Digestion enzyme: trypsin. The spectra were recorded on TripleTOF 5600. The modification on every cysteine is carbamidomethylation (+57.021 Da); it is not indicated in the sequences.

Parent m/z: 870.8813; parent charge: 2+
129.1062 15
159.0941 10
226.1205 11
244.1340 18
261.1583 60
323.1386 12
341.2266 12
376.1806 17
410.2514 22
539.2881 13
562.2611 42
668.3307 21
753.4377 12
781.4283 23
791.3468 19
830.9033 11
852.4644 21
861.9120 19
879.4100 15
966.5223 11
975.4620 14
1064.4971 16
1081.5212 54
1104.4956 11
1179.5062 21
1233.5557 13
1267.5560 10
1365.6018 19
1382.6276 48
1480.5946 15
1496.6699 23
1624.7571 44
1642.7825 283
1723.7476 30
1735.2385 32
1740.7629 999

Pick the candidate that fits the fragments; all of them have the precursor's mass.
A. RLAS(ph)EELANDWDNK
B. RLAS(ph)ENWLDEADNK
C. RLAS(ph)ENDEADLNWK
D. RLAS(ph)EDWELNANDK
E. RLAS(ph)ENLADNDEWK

Answer: A
Number of matched b and y ions: 13 for A, 7 for B, 3 for C, 5 for D and 3 for E.

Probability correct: 0.99
Peak identities: Imm-W = 159.09 | y2-17 = 244.13 | y2 = 261.16 | b3 = 341.23 | y3 = 376.18 | b4-98 = 410.25 | b5-98 = 539.29 | y4 = 562.26 | b6-98 = 668.33 | b7-98 = 781.43 | y6 = 791.35 | b8-98 = 852.46 | b7 = 879.41 | b9-98 = 966.52 | y8 = 975.46 | b9 = 1064.50 | b10-98 = 1081.52 | y9 = 1104.50 | b10 = 1179.51 | y10 = 1233.56 | b11 = 1365.60 | b12-98 = 1382.63 | b12 = 1480.59 | b13-98 = 1496.67